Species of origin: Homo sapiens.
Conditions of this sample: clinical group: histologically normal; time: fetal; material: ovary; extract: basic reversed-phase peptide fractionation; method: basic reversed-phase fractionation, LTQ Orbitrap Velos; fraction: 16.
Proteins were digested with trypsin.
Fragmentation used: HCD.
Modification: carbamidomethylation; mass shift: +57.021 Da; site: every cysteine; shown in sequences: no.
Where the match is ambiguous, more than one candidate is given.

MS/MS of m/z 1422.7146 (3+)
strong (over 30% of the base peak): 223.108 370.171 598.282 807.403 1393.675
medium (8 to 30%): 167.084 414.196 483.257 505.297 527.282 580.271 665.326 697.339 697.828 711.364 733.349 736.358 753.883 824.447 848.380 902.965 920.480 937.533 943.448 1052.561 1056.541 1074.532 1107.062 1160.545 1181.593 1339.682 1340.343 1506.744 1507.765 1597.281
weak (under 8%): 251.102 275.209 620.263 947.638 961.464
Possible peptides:
#1 SYPGSQLDILIDQGKDDQFLLDGQLLPDNFIAACTEKK 90%
Chemical formula: C189H297N47O63S; Calculated mass: 4265.1202 Da; Precursor mass error: +0.4 ppm; Backbone bonds with an ion: 16 of 37; Residues the ladder does not order: S1-Y2, P3-Q6, I11-D22, G23-L25, P27-D28, N29-F30, T35-E36
Ions assigned: {"223.108": "a2", "251.102": "b2", "275.209": "y2", "370.171": "internal-PGSQ", "414.196": "internal-IDQG", "483.257": "internal-PGSQL", "505.297": "y4", "598.282": "internal-PGSQLD", "620.263": "b6", "665.326": "y5", "697.339": "y12^2", "733.349": "b7", "736.358": "y6", "753.883": "y13^2", "807.403": "y7", "848.380": "b8", "902.965": "y16^2", "920.480": "y8", "943.448": "b9-H2O", "961.464": "b9", "1056.541": "b10-H2O", "1074.532": "b10", "1181.593": "y10", "1393.675": "y12", "1506.744": "y13"}